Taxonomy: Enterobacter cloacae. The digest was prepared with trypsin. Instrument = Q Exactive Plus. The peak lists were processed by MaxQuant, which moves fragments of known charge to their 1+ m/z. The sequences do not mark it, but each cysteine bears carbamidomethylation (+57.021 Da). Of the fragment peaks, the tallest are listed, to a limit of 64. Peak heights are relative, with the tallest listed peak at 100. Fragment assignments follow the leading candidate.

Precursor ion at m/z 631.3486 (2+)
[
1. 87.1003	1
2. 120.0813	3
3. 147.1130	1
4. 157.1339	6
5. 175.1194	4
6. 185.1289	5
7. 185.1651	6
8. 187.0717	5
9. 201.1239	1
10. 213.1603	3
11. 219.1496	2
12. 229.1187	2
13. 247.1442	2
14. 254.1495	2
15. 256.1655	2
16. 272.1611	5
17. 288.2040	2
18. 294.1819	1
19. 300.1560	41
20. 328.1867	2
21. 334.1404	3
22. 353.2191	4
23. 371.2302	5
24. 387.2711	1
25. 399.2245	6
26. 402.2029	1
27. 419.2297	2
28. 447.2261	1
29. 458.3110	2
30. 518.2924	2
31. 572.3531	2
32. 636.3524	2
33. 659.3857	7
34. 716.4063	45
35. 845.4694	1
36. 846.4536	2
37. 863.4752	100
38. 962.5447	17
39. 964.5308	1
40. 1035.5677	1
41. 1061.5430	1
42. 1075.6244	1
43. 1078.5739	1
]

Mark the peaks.
120.0813 -> Imm-F | 175.1194 -> y1 | 185.1651 -> internal LV-CO | 187.0717 -> b2 | 201.1239 -> internal DL-CO | 213.1603 -> internal LV | 219.1496 -> internal VF-CO | 229.1187 -> internal DL | 247.1442 -> internal VF | 272.1611 -> a3 | 288.2040 -> y2 | 300.1560 -> b3 | 328.1867 -> internal DLV | 371.2302 -> a4 | 387.2711 -> y3 | 399.2245 -> b4 | 458.3110 -> y4 | 572.3531 -> y5 | 659.3857 -> y6 | 716.4063 -> y7 | 845.4694 -> y8-H2O | 846.4536 -> y8-NH3 | 863.4752 -> y8 | 962.5447 -> y9 | 1075.6244 -> y10

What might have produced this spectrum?
ADLVFGSNAVLR - 99%

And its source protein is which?
Catalase-peroxidase (katG, A0AAW6S0H9), residues 680 to 691; it is shared, with other genes numbering 2.

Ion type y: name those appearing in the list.
y1, y2, y3, y4, y5, y6, y7, y8, y9 and y10.

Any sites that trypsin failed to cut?
None.

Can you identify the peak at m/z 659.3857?
The identity of the m/z 659.3857 peak is y6: the last 6 residues (SNAVLR), charge 1+.